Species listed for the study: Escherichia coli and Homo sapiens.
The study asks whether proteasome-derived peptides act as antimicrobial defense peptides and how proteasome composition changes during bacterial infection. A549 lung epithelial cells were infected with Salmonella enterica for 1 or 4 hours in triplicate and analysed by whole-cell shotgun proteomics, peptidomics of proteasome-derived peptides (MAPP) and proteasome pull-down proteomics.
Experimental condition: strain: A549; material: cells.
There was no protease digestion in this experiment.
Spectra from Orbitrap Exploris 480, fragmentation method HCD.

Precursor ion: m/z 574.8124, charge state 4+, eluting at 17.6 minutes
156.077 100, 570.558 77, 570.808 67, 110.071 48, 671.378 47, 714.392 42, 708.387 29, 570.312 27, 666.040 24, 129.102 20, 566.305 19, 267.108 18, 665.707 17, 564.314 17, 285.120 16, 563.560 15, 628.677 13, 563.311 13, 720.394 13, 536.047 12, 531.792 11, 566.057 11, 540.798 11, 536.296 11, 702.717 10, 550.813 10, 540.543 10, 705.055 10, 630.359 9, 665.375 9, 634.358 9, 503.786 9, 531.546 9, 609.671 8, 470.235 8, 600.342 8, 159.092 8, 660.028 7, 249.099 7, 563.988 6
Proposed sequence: QRIIRTGRTGHWLNHGKEH
Reliability: strong, 90%
Mods: none | Error: -0.2 ppm | Backbone bonds with an ion: 5 of 18 | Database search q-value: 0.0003 | Taxon: Homo sapiens
Interpreted peaks: 156.077 = y1 +H, 285.120 = y2 +E, 470.235 = y4 +GK, 563.988 = b14³⁺, 609.671 = b15³⁺ +H, 628.677 = b16³⁺ +G, 671.378 = b17³⁺ +K, 714.392 = b18³⁺ +E, 267.108 = y2-H2O, 630.359 = b11-NH3²⁺, 570.312 = precursor-H2O⁴⁺, 570.558 = precursor-NH3⁴⁺, 110.071 = Imm-H, 159.092 = Imm-W, 570.808 = precursor-NH3⁴⁺ 13C